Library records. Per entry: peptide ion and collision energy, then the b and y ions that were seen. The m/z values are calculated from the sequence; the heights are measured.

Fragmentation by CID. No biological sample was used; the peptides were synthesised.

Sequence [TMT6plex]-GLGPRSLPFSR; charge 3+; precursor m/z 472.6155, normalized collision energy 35
175.119   229 [y1]
253.640   131 [y4²⁺]
262.151   33 [y2]
287.192   33 [b1]
355.729   442 [b5²⁺]
399.245   213 [b6²⁺]
400.276   197 [b2]
409.219   65 [y3]
455.787   573 [b7²⁺]
457.297   540 [b3]
480.275   16 [y8²⁺]
504.314   115 [b8²⁺]
506.272   852 [y4]
508.785   65 [y9²⁺]
554.350   33 [b4]
565.327   33 [y10²⁺]
577.848   999 [b9²⁺]
619.356   147 [y5]
621.364   982 [b10²⁺]
706.388   295 [y6]

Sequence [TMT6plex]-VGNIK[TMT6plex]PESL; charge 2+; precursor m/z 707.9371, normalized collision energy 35
329.239   110 [b1]
386.260   50 [b2]
445.229   60 [y4]
485.826   879 [b5²⁺]
500.303   120 [b3]
534.352   40 [b6²⁺]
598.874   999 [b7²⁺]
613.387   180 [b4]
642.390   539 [b8²⁺]
802.487   190 [y5]
915.571   60 [y6]
970.645   180 [b5]
1029.614   40 [y7]
1086.636   320 [y8]

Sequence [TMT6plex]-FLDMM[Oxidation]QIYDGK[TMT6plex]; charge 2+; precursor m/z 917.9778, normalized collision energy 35
376.276   100 [y1]
377.239   160 [b1]
433.297   999 [y2]
490.323   140 [b2]
548.324   100 [y3]
605.350   859 [b3]
673.320   20 [y9²⁺]
711.387   290 [y4]
729.862   100 [y10²⁺]
736.390   90 [b4]
824.472   150 [y5]
883.426   60 [b5]
952.530   80 [y6]
1011.484   80 [b6]
1099.566   30 [y7]
1124.568   110 [b7]
1230.606   290 [y8]
1287.631   60 [b8]
1345.633   70 [y9]
1402.658   450 [b9]
1458.717   80 [y10]
1459.680   50 [b10]

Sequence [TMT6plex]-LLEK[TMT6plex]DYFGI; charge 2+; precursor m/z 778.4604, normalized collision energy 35
343.254   90 [b1]
456.338   50 [b2]
471.823   70 [b4²⁺]
499.255   40 [y4]
529.337   999 [b5²⁺]
550.795   10 [y7²⁺]
585.381   90 [b3]
607.337   50 [y8²⁺]
610.868   320 [b6²⁺]
614.282   20 [y5]
684.402   490 [b7²⁺]
712.913   340 [b8²⁺]
971.540   100 [y6]
1057.666   40 [b5]
1100.583   80 [y7]
1213.667   110 [y8]
1220.729   20 [b6]

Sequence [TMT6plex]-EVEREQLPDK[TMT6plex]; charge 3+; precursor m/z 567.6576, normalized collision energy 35
188.642   15 [y1²⁺]
294.681   151 [y3²⁺]
351.223   15 [y4²⁺]
359.213   151 [b1]
372.216   151 [b4²⁺]
376.276   863 [y1]
415.253   15 [y5²⁺]
436.737   166 [b5²⁺]
458.281   121 [b2]
491.303   151 [y2]
500.767   242 [b6²⁺]
557.309   257 [b7²⁺]
587.324   303 [b3]
588.355   999 [y3]
605.835   61 [b8²⁺]
622.346   45 [y8²⁺]
663.349   863 [b9²⁺]
671.880   590 [y9²⁺]
701.440   166 [y4]
743.425   15 [b4]
829.498   45 [y5]
872.468   30 [b5]
958.541   61 [y6]
1000.526   30 [b6]
1113.610   61 [b7]
1114.642   45 [y7]

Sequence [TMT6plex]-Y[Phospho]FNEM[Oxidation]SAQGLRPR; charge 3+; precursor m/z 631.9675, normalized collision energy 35
214.640   61 [y3²⁺]
271.182   41 [y4²⁺]
272.172   408 [y2]
299.693   204 [y5²⁺]
363.722   163 [y6²⁺]
399.241   245 [y7²⁺]
428.273   122 [y3]
442.757   387 [y8²⁺]
473.200   204 [b1]
516.274   591 [y9²⁺]
541.357   163 [y4]
598.378   387 [y5]
620.268   999 [b2]
637.817   61 [y11²⁺]
711.351   82 [y12²⁺]
726.437   143 [y6]
734.311   347 [b3]
797.474   143 [y7]
811.865   571 [b11²⁺]
860.392   245 [b12²⁺]
863.354   938 [b4]
884.506   61 [y8]
1010.389   102 [b5]
1168.458   20 [b7]
1296.517   61 [b8]

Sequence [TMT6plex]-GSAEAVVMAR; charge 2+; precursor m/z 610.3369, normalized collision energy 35
175.119   80 [y1]
246.156   30 [y2]
287.192   70 [b1]
374.224   110 [b2]
377.197   50 [y3]
445.261   130 [b3]
476.265   100 [y4]
574.303   509 [b4]
575.333   190 [y5]
645.341   559 [b5]
646.370   719 [y6]
744.409   999 [b6]
775.413   130 [y7]
843.477   829 [b7]
846.450   170 [y8]
933.482   120 [y9]
974.518   360 [b8]
1045.555   290 [b9]

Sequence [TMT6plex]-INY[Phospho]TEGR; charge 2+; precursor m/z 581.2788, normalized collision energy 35
175.119   150 [y1]
231.619   30 [y4²⁺]
232.140   539 [y2]
343.254   180 [b1]
361.183   40 [y3]
410.155   20 [y6²⁺]
457.297   120 [b2]
462.231   120 [y4]
700.327   140 [b3]
705.260   70 [y5]
801.375   150 [b4]
819.303   310 [y6]
930.417   999 [b5]
987.439   579 [b6]

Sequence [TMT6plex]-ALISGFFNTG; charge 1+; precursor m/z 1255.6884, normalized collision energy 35
414.291   300 [b2]
527.375   529 [b3]
614.407   350 [b4]
671.429   420 [b5]
729.320   10 [y7]
818.497   999 [b6]
842.404   20 [y8]
955.488   30 [y9]
965.566   809 [b7]
1079.609   959 [b8]
1180.656   529 [b9]

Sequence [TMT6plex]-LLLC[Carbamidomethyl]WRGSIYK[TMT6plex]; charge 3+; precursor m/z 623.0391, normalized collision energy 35
343.254   454 [b1]
376.276   636 [y1]
456.338   363 [b2]
476.793   91 [y6²⁺]
536.320   545 [b6²⁺]
539.339   999 [y2]
564.831   91 [b7²⁺]
569.422   636 [b3]
608.347   636 [b8²⁺]
649.847   363 [y8²⁺]
652.423   272 [y3]
664.889   182 [b9²⁺]
706.390   545 [y9²⁺]
729.453   454 [b4]
739.455   182 [y4]
746.421   363 [b10²⁺]
762.932   726 [y10²⁺]
796.477   908 [y5]
915.532   182 [b5]

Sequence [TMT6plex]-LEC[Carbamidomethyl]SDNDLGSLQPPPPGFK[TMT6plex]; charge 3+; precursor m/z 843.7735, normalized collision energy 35
339.213   62 [y4²⁺]
343.254   25 [b1]
376.276   111 [y1]
387.739   284 [y5²⁺]
436.266   173 [y6²⁺]
472.297   37 [b2]
484.792   913 [y7²⁺]
523.344   49 [y2]
548.821   86 [y8²⁺]
580.366   148 [y3]
605.363   37 [y9²⁺]
632.328   25 [b3]
677.418   136 [y4]
719.360   25 [b4]
733.932   12 [y12²⁺]
774.471   160 [y5]
791.446   37 [y13²⁺]
834.386   12 [b5]
871.524   173 [y6]
948.429   37 [b6]
949.497   37 [y16²⁺]
968.577   999 [y7]
1029.512   12 [y17²⁺]
1063.456   74 [b7]
1094.033   37 [y18²⁺]
1096.635   74 [y8]
1176.540   111 [b8]
1233.562   37 [b9]
1320.594   37 [b10]
1433.678   49 [b11]
1561.737   284 [b12]

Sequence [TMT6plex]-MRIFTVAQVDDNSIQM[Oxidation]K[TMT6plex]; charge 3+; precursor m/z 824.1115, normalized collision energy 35
376.276   318 [y1]
489.294   182 [b6²⁺]
523.311   182 [y2]
524.812   91 [b7²⁺]
588.842   454 [b8²⁺]
638.376   363 [b9²⁺]
651.370   409 [y3]
695.889   818 [b10²⁺]
711.858   91 [y10²⁺]
747.377   45 [y11²⁺]
753.403   999 [b11²⁺]
764.454   136 [y4]
796.911   908 [y12²⁺]
810.424   272 [b12²⁺]
851.486   91 [y5]
853.940   500 [b13²⁺]
910.482   363 [b14²⁺]
965.529   272 [y6]
974.512   363 [b15²⁺]
977.580   136 [b6]
1048.029   136 [b16²⁺]
1048.617   318 [b7]
1080.556   182 [y7]
1176.676   91 [b8]
1195.583   136 [y8]
1275.745   45 [b9]
1493.747   91 [y11]

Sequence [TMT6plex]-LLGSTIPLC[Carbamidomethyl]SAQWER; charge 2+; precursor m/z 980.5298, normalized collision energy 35
343.254   130 [b1]
456.338   130 [b2]
490.241   20 [y3]
513.360   70 [b3]
573.772   10 [y9²⁺]
600.392   100 [b4]
618.299   30 [y4]
630.314   60 [y10²⁺]
689.337   30 [y5]
701.440   300 [b5]
776.369   50 [y6]
814.524   410 [b6]
911.576   10 [b7]
936.399   60 [y7]
1024.660   30 [b8]
1049.483   20 [y8]
1146.536   999 [y9]
1184.691   20 [b9]
1259.620   140 [y10]
1271.723   20 [b10]
1342.760   40 [b11]
1360.668   100 [y11]
1447.700   90 [y12]
1470.819   60 [b12]
1504.721   280 [y13]
1617.805   250 [y14]
1656.898   10 [b13]
1785.941   90 [b14]